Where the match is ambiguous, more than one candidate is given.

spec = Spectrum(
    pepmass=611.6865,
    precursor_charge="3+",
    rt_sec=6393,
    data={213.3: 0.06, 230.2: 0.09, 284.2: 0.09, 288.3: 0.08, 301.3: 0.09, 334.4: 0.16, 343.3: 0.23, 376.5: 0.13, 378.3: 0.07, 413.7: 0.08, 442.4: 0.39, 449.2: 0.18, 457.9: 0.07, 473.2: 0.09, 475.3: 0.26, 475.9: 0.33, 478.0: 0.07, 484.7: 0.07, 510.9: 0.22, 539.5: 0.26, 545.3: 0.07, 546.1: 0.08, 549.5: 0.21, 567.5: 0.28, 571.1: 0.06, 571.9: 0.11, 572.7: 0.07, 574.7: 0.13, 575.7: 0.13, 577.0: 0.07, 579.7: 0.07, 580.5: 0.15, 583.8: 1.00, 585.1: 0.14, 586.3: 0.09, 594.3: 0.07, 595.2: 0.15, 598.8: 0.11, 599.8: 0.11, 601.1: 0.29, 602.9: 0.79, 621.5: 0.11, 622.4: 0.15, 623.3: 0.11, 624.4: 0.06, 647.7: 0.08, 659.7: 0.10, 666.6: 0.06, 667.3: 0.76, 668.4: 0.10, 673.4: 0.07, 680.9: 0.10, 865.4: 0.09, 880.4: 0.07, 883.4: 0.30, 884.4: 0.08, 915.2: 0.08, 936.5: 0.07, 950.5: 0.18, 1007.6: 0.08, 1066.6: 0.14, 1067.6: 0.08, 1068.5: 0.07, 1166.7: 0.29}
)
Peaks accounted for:
y2 +LR: 288.3
y4 +EQ: 545.3
y5 +Q: 673.4
y7 +PI: 883.4
y7²⁺: 442.4
y8²⁺ +A: 478.0
y10 +PD: 1166.7
y10²⁺: 583.8
b1 +(tmt)-I: 343.3
b3 +PV: 539.5
b4 +Q: 667.3
b7 +PDA: 950.5
b7²⁺: 475.9
y8-H2O: 936.5
b9-H2O²⁺: 571.9
b4 M+1: 668.4
y7 M+1: 884.4
Possible peptides: {"(tmt)-IPVQPDAPIQEQLR": 0.99}
Modified residues: a TMT 6/10/11-plex tag on the N-terminus | Calculated mass: 1832.0359 Da | Share of listed intensity explained: 42% | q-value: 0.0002 | From protein: Beta-alanine synthase (PAPYR_7641, A0ABQ8UCJ0) | Residues: 84-97 | Species: Paratrimastix pyriformis | Residues the ladder does not order: P2-V3, P5-D6, P8-I9, E11-Q12, L13-R14

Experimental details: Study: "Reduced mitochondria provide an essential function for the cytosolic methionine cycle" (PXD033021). Species: Paratrimastix pyriformis. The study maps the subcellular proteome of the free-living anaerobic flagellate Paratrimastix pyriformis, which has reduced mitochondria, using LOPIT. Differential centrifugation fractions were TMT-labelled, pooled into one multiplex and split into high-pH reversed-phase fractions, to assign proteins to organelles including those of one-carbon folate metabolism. For digestion, trypsin was used. Instrument = Orbitrap Fusion; fragmentation = CID. Expect fragment mass errors of up to 0.5 m/z.